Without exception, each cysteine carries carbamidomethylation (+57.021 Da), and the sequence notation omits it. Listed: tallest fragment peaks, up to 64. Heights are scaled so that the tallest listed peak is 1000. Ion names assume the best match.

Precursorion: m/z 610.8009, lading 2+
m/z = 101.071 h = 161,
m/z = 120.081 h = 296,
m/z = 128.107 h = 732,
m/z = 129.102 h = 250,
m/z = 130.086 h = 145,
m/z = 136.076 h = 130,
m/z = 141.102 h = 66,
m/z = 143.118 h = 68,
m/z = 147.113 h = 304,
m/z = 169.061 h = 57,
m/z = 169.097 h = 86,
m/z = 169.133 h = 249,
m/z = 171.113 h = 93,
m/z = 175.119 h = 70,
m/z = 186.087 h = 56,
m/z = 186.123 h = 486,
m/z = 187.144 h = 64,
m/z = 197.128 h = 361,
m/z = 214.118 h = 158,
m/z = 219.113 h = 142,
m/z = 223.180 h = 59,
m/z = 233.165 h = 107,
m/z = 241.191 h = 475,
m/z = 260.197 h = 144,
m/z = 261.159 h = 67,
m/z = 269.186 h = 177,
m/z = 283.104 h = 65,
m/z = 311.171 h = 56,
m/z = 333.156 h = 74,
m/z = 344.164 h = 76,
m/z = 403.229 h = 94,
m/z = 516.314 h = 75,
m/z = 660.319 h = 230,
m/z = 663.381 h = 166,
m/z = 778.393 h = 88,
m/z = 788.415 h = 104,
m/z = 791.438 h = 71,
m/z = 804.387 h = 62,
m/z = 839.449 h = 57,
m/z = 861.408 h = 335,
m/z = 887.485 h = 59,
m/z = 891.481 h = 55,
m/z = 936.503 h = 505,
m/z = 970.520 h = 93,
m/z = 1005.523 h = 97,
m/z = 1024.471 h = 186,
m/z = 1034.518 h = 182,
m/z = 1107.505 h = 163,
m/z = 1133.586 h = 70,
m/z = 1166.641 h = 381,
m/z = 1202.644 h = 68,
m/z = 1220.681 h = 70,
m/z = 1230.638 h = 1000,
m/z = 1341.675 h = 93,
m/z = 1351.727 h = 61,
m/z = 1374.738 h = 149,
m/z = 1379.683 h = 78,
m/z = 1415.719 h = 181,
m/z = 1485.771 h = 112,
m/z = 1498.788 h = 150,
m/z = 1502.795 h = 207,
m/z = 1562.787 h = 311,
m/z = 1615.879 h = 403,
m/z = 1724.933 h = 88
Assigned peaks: y1 147.113, y2 260.197, y6 804.387, y7 861.408, y8 1024.471, b2 197.128, y1-H2O 129.102, y1-NH3 130.086, a2 169.133, imm(Y) 136.076
Best match: (+26)-LGYGNWDELK [40%]

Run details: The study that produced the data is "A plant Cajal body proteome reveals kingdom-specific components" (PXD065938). The sample derives from Nicotiana benthamiana. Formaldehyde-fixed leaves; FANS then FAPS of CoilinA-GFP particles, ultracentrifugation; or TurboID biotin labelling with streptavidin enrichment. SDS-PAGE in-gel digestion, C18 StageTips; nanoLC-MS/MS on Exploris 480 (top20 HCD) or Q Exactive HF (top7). Experimental condition: material: leaf nuclear fractions and isolated Cajal bodies; extract: fluorescence-activated sorted nuclei and particles, crosslink reversed; method: label-free, Orbitrap Exploris 480, top20 HCD; pooled peak list. The proteins underwent trypsin digestion. Multiply charged fragments may be listed at their singly charged m/z, since the data were charge-deconvoluted.